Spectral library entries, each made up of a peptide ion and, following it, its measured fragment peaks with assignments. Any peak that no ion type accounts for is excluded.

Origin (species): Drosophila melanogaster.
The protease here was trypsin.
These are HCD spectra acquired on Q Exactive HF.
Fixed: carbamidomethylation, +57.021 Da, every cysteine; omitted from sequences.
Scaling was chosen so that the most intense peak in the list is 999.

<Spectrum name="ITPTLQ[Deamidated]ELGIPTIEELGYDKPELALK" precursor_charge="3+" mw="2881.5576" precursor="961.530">
<mz_values>199.107 215.140 243.133 260.196 294.181 300.154 312.192 331.232 354.166 372.175 395.229 413.239 429.198 441.234 508.315 570.275 655.365 670.415 798.511 908.491 913.527 965.030 993.545 1050.083 1076.586 1114.613 1115.605 1133.623 1179.133 1235.662 1246.705 1375.754 1376.728 1504.792 1505.793 1815.986</mz_values>
<intensity_values>257 134 118 96 326 101 145 78 75 126 141 119 76 394 65 340 117 241 222 999 120 118 350 183 109 106 117 470 89 82 208 130 70 187 190 616</intensity_values>
<assignment>"internal TP" "b2" "internal LQ[Deamidated]" "y2" "b3-H2O" "internal TPT" "b3" "y3" "internal LQ[Deamidated]E-H2O" "internal LQ[Deamidated]E" "b4-H2O" "b4" "internal Q[Deamidated]ELG" "internal PTLQ[Deamidated]" "b5-H2O" "internal PTLQ[Deamidated]E" "b6" "y6" "y7" "y16²⁺" "y8" "y17²⁺" "y18²⁺" "y19²⁺" "y9" "y20²⁺" "y10-H2O" "y10" "y21²⁺" "y22²⁺" "y11" "y12" "y25-NH3²⁺" "y13" "y13 isotope" "y16"</assignment>
</Spectrum>
Assignment confidence: very strong, 98%

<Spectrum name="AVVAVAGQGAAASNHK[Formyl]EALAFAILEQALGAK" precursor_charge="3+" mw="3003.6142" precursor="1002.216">
<mz_values>242.150 270.181 275.172 313.187 313.223 341.219 388.256 440.285 459.292 511.324 587.359 716.407 829.481 942.567 1013.602 1155.121 1160.662 1231.695 1247.661 1283.184 1344.781 1368.238 1415.826 1544.853 1700.940 1837.997</mz_values>
<intensity_values>143 663 250 143 132 999 213 252 152 65 139 229 321 236 229 190 335 254 338 389 110 112 299 254 112 118</intensity_values>
<assignment>"internal AVA" "b3" "y3" "internal QAL" "a4" "b4" "y4" "b5" "y5" "b6" "y6" "y7" "y8" "y9" "y10" "y23²⁺" "y11" "y12" "y25²⁺" "y26²⁺" "y13" "y28²⁺" "y14" "y15" "y16" "y17"</assignment>
</Spectrum>
Assignment confidence: strong, 90%

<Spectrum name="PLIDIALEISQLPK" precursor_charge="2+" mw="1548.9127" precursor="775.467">
<mz_values>129.103 130.086 147.113 183.149 201.123 211.144 216.100 244.166 300.157 324.229 329.182 330.166 342.204 357.249 413.241 427.255 439.256 442.268 524.344 552.343 572.342 623.377 685.422 814.470 865.498 927.550 998.587 1111.667 1226.690 1339.793 1452.875</mz_values>
<intensity_values>139 41 125 934 62 999 38 386 29 136 61 31 53 100 62 30 705 47 129 125 120 119 151 155 165 239 359 117 224 210 35</intensity_values>
<assignment>"y1-H2O" "y1-NH3" "y1" "a2" "internal IS" "b2" "internal SQ" "y2" "internal DIA" "b3" "internal ISQ" "internal EIS" "internal LID" "y3" "internal IDIA" "internal IALE" "b4" "internal ISQL" "a5" "b5" "y5" "b6" "y6" "y7" "b8" "y8" "y9" "y10" "y11" "y12" "y13"</assignment>
</Spectrum>
Assignment confidence: very strong, 99%

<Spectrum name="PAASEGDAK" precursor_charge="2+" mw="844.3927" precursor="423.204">
<mz_values>70.066 84.045 84.081 102.056 129.103 130.087 141.102 143.083 147.113 169.097 218.151 240.135 389.133 390.199 606.268 677.312</mz_values>
<intensity_values>999 86 285 19 502 209 334 29 486 245 256 88 24 34 42 88</intensity_values>
<assignment>"imm(P)" "imm(E-H2O)" "imm(K-NH3)" "imm(E)" "y1-H2O" "y1-NH3" "a2" "internal AA" "y1" "b2" "y2" "b3" "internal SEGD" "y4" "y6" "y7"</assignment>
</Spectrum>
Assignment confidence: very strong, 99%

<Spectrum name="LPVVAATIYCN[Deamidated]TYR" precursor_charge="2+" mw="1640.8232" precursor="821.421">
<mz_values>136.076 169.134 175.119 183.150 197.129 211.144 215.139 292.201 296.196 310.212 367.235 381.286 409.279 438.273 439.230 554.257 634.395 714.292 877.348 990.438 1091.487 1162.520 1233.558 1332.626 1431.685</mz_values>
<intensity_values>359 394 276 347 420 610 63 111 470 521 314 101 209 270 999 108 54 73 454 195 604 586 954 628 258</intensity_values>
<assignment>"imm(Y)" "internal PV-CO" "y1" "a2" "internal PV" "b2" "internal TI" "b3-H2O" "internal PVV" "b3" "internal PVVA" "a4" "b4" "internal PVVAA" "y3" "y4" "b7-H2O" "y5" "y6" "y7" "y8" "y9" "y10" "y11" "y12"</assignment>
</Spectrum>
Assignment confidence: very strong, 99%

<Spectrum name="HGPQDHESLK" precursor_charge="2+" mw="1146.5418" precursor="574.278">
<mz_values>84.081 86.097 101.071 110.072 129.103 130.087 147.113 167.093 195.088 226.118 260.197 336.646 347.229 401.166 435.678 444.683 476.271 505.745 535.228 565.274 565.773 607.244 613.329 672.281 728.355 801.322 888.360 953.470 1010.492</mz_values>
<intensity_values>197 70 68 999 426 195 405 131 586 85 136 33 192 169 212 260 89 116 171 102 112 35 148 79 65 79 35 263 286</intensity_values>
<assignment>"imm(K-NH3)" "imm(L/I)" "imm(Q)" "imm(H)" "y1-H2O" "y1-NH3" "y1" "a2" "b2" "internal PQ" "y2" "b6²⁺" "y3" "b7²⁺" "b8-H2O²⁺" "b8²⁺" "y4" "y9²⁺" "b5" "precursor-H2O²⁺" "precursor-H2O²⁺ isotope" "internal PQDHE" "y5" "b6" "y6" "b7" "b8" "y8" "y9"</assignment>
</Spectrum>
Assignment confidence: very strong, 99%